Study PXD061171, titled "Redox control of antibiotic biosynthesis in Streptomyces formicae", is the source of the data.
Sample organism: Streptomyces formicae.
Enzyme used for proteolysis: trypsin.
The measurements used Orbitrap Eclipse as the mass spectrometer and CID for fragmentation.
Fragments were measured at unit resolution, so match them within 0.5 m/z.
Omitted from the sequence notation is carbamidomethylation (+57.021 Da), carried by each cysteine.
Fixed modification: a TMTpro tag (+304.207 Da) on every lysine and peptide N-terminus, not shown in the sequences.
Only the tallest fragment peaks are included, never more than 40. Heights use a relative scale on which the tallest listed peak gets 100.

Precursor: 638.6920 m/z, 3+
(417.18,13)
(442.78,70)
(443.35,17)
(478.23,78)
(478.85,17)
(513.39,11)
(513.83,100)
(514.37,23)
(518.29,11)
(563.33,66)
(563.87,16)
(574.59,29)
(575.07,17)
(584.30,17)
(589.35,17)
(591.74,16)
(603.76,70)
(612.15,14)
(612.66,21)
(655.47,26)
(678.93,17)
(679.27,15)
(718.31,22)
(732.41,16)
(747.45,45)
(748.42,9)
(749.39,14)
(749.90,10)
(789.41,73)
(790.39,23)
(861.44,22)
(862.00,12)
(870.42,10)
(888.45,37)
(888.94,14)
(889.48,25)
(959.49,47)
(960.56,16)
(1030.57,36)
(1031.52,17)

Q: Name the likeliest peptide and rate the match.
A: LSELHAAVGTVDLER - near certain, 99%

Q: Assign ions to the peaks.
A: [(513.83, "b7(2+)"), (478.23, "b6(2+)"), (789.41, "y7"), (442.78, "b5(2+)"), (563.33, "b8(2+)"), (959.49, "y9"), (747.45, "b4"), (888.45, "y8"), (1030.57, "y10"), (790.39, "y7 isotope"), (861.44, "b14-18(2+)"), (584.30, "y11(2+)"), (1031.52, "y10 isotope"), (732.41, "y6"), (591.74, "b9(2+)"), (960.56, "y9 isotope"), (417.18, "y3"), (749.90, "b12(2+)"), (870.42, "b14(2+) or y8-18"), (748.42, "b4 isotope")]

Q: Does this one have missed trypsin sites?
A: No.

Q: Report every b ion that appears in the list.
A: b4, b5, b6, b7, b8, b9 and b12.

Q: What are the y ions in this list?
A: y3, y6, y7, y8, y9, y10 and y11.

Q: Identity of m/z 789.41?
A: Ion y7 is the peak at m/z 789.41: the last 7 residues (GTVDLER), charge 1+.